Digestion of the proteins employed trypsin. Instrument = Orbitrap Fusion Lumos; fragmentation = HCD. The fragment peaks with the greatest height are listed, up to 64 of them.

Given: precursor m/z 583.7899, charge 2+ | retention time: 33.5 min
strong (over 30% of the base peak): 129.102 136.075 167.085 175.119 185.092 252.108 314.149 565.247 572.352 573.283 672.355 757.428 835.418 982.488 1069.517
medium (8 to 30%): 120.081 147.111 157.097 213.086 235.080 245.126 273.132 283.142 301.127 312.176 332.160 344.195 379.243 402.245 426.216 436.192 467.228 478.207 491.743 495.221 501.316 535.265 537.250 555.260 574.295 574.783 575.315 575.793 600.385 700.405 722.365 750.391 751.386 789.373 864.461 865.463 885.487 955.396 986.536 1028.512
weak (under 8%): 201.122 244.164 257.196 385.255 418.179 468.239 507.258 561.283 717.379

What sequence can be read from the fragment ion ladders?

A precursor at m/z 583.7899 with charge 2+ means a neutral mass of 1165.565 Da.

Stepping through the y ions from the C-terminus, beginning from water plus a proton (19.018):
y1 175.119: +156.101 = R
y2 312.176: +137.057 = H
y3 426.216: +114.040 = N
y4 573.283: +147.067 = F
y5 672.355: +99.072 = V
y6 835.418: +163.063 = Y
y7 982.488: +147.070 = F
y8 1069.517: +87.029 = S
Between the last y ion and the whole peptide (MH+): 97.06 = P

b ions read from the N-terminal end; the starting point is a proton (1.007):
b2 185.092: +184.085 = maybe P + S; order not shown
b3 332.160: +147.068 = F
b4 495.221: +163.061 = Y

The peptide that matches is PSFYVFNHR, with a calculated mass of 1165.567 Da.

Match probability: 99%
Fragment assignments: 120.081 -> Imm-F, 136.075 -> Imm-Y, 157.097 -> a2, 167.085 -> b2-H2O, 175.119 -> y1, 185.092 -> b2, 252.108 -> internal-NH, 312.176 -> y2, 314.149 -> b3-H2O, 332.160 -> b3, 426.216 -> y3, 467.228 -> a4, 491.743 -> y7^2, 495.221 -> b4, 535.265 -> y8^2, 573.283 -> y4, 574.783 -> precursor-H2O^2, 672.355 -> y5, 835.418 -> y6, 982.488 -> y7, 1069.517 -> y8